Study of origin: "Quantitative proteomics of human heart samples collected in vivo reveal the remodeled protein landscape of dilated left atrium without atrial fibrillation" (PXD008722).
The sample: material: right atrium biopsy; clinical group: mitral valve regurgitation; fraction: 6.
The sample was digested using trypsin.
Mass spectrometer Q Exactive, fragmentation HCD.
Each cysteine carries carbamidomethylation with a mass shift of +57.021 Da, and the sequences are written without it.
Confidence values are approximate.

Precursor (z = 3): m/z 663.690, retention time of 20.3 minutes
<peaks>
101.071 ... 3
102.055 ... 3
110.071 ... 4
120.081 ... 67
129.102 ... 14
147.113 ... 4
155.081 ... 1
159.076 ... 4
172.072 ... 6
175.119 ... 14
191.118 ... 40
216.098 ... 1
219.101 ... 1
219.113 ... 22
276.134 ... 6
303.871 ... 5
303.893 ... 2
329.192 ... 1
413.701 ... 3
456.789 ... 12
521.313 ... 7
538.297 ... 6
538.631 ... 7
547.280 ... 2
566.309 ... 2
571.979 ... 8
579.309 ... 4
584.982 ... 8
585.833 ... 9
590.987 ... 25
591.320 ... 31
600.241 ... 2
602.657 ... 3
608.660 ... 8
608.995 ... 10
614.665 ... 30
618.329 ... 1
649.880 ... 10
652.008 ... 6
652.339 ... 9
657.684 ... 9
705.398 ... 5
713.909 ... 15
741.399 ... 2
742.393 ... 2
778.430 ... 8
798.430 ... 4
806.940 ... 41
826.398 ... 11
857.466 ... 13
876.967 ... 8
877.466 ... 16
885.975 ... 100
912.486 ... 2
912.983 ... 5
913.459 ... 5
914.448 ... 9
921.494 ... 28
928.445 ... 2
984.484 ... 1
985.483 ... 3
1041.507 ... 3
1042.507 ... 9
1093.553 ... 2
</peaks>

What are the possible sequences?
FAGTGEQKEEQRQVLIR, very high, 99%

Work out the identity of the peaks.
Imm-Q (101.07), Imm-E (102.06), Imm-F (120.08), internal GT (159.08), y1 (175.12), a2 (191.12), internal GTG (216.10), b2 (219.11), b3 (276.13), y7 2+ (456.79), y8 2+ (521.31), y14 3+ (571.98), y9 2+ (585.83), y15 3+ (590.99), y15 3+ isotope (591.32), y16 3+ (614.67), y10 2+ (649.88), prec-H2O 3+ (657.68), y11-NH3 2+ (705.40), y11 2+ (713.91), y12 2+ (778.43), y13-NH3 2+ (798.43), y13 2+ (806.94), y14 2+ (857.47), y15-H2O 2+ (876.97), y15-NH3 2+ (877.47), y15 2+ (885.98), y16-H2O 2+ (912.49), y16-NH3 2+ (912.98), y16 2+ (921.49)